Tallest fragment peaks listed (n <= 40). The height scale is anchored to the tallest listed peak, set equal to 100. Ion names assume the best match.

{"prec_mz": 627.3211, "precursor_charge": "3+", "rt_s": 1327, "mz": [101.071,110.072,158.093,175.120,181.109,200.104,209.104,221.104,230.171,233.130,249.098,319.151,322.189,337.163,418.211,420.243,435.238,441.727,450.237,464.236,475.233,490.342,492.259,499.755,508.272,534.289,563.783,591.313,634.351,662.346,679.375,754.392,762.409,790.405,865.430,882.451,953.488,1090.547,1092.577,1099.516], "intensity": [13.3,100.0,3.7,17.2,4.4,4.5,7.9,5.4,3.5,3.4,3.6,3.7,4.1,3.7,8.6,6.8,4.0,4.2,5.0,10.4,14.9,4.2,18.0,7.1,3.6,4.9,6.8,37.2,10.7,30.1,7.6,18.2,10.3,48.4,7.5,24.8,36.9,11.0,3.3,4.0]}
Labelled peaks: 175.120 y1+ +R, 435.238 y3+ +PY, 492.259 y4+ +G, 754.392 y6+ +YV, 882.451 y7+ +Q, 441.727 y7++, 953.488 y8+ +A, 1090.547 y9+ +H, 420.243 b1+ +[TMTpro]-D, 534.289 b3+ +GG, 591.313 b4+ +G, 662.346 b5+ +A, 790.405 b6+ +Q, 464.236 b7++ +H, 499.755 b8++ +A, 563.783 b9++ +Q, 158.093 y1-NH3+, 418.211 y3-NH3+, 475.233 y4-NH3+, 865.430 y7-NH3+, 634.351 a5+, 762.409 a6+, 181.109 internal HA-CO, 200.104 internal AQ, 209.104 internal HA, 337.163 internal AQH, 101.071 immonium Q, 110.072 immonium H
Call: [TMTpro]-DGGGAQHAQYVGPYR
Conf.: 99%
Mods: a TMTpro tag on the N-terminus
Chemical formula: C76[13C]7H123N23[15N]2O25
Theoretical neutral mass: 1878.9297 Da
Precursor mass error: +6.2 ppm
Intensity explained: 90%
Protein match: Serine/threonine-protein kinase BRSK2 (Brsk2, Q69Z98)
Protein's organism: Mus musculus
Neutral mass: 1878.941 Da

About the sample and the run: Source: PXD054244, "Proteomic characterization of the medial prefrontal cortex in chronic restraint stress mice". The specimen is from Mus musculus. Sample details: material: medial prefrontal cortex. For digestion, trypsin was used. Measurements were performed with Orbitrap Fusion Lumos as the instrument.